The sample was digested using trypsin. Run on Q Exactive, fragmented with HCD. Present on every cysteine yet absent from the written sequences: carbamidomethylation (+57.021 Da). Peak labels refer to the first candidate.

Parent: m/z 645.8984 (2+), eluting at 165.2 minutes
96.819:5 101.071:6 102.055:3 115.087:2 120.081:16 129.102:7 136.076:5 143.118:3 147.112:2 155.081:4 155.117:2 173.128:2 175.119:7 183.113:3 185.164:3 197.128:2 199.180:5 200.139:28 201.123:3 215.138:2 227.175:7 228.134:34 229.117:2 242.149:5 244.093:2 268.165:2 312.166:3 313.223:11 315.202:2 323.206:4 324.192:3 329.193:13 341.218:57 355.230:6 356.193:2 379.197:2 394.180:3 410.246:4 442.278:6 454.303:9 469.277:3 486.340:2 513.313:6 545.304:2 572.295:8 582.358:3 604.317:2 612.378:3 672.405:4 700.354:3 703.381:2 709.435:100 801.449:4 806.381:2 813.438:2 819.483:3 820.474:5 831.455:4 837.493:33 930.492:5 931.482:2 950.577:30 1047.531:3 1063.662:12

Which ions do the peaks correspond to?
y7 709.435, b3 341.218, b2 228.134, y8 837.493, y9 950.577, a2 200.139, y3 329.193, y10 1063.662, a3 313.223, b4 454.303, y1 175.119, LL internal 227.175, y4 442.278, y5 513.313, Q immonium 101.071, y8-NH3 820.474, LL-CO internal 199.180, LQ internal 242.149, b3-H2O 323.206, PG internal 155.081, y3-NH3 312.166, b3-NH3 324.192, y6 612.378, b5 582.358, PV internal 197.128, PVA internal 268.165

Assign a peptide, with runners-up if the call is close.
NLLLQPVALPGR
Match confidence: near certain

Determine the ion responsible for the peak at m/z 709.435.
m/z 709.435 represents y7, namely the last 7 residues (PVALPGR), charge 1+.

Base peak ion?
Peak at m/z 709.435, assigned y7: the last 7 residues (PVALPGR), charge 1+.

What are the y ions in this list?
y1, y3, y4, y5, y6, y7, y8, y9 and y10.

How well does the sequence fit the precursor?
The theoretical value, m/z 645.8983, yields a relative error of +0.2 ppm.